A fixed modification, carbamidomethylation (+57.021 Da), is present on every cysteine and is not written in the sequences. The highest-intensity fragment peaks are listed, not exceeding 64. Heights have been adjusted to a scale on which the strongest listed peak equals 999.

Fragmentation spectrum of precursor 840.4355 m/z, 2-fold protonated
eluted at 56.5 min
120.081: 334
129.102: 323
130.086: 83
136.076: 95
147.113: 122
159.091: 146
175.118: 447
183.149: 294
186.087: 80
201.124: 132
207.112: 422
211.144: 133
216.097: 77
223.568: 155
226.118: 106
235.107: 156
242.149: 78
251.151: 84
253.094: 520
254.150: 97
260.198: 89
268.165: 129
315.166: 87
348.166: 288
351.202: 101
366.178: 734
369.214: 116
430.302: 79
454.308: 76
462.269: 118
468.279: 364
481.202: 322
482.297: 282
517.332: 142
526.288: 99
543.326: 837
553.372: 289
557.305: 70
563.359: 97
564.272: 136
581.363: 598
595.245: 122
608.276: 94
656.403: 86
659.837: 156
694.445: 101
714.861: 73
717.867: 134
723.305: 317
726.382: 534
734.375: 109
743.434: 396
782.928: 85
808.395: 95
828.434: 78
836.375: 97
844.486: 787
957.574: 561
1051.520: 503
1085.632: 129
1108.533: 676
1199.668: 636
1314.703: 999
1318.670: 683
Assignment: DIHDNQLTSLPSAIR (99%)
Elemental formula: C71H118N22O25; Theoretical neutral mass: 1678.8638 Da; Taxon: Mus musculus; Termini: one end was not made by the enzyme
Fragment matches:
175.118  y(1)
183.149  LP-28 internal
201.124  a(2)
211.144  LP internal
242.149  QL internal
251.151  IH internal
253.094  HD internal
348.166  b(3)-18
366.178  b(3)
369.214  LPSA internal
481.202  b(4)
543.326  y(5)
595.245  b(5)
656.403  y(6)
717.867  y(13)-17^2
723.305  b(6)
726.382  y(13)^2
743.434  y(7)
782.928  y(14)^2
808.395  a(7)
836.375  b(7)
844.486  y(8)
957.574  y(9)
1085.632  y(10)
1199.668  y(11)
1314.703  y(12)

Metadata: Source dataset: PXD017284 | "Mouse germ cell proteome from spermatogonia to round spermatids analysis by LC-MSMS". Sample source (organism): Mus musculus. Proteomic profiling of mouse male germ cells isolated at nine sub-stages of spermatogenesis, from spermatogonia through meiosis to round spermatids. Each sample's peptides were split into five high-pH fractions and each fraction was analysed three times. Recorded for this sample: material: male germ cells; fraction: fraction 5. Proteolysis was carried out with trypsin. The peptide ions were fragmented by HCD; the mass spectrometer was Q Exactive HF.